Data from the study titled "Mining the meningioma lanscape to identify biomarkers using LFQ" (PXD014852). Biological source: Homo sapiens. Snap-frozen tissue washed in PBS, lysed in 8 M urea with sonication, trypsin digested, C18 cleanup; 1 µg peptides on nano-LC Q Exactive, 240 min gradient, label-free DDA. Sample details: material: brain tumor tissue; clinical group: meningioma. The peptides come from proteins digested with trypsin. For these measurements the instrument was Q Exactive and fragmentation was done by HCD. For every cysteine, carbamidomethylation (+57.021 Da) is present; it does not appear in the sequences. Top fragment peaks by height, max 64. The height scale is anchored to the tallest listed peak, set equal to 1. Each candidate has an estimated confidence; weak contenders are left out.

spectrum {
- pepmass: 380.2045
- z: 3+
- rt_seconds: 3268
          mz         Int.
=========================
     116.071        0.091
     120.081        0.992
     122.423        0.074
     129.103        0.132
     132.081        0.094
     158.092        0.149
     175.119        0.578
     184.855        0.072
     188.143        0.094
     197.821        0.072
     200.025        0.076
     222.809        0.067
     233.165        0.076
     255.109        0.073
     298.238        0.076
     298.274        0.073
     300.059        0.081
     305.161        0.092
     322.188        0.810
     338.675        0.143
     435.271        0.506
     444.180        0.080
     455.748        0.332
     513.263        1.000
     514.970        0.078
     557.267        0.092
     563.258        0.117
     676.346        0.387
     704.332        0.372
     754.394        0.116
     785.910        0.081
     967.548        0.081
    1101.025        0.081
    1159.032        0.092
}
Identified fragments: 175.119 is y1 +R, 322.188 is y2 +F, 435.271 is y3 +L, 754.394 is y6 +DGF, 455.748 is y7++ +R, 513.263 is y8++ +D, 557.267 is b5, 704.332 is b6 +F, 158.092 is y1-NH3, 305.161 is y2-NH3, 676.346 is a6, 444.180 is internal DRDG, 120.081 is immonium F
Ranking:
1) LDRDGFLFR (50%)
2) IDRDGFLFR (50%)
Neutral mass: 1137.592 Da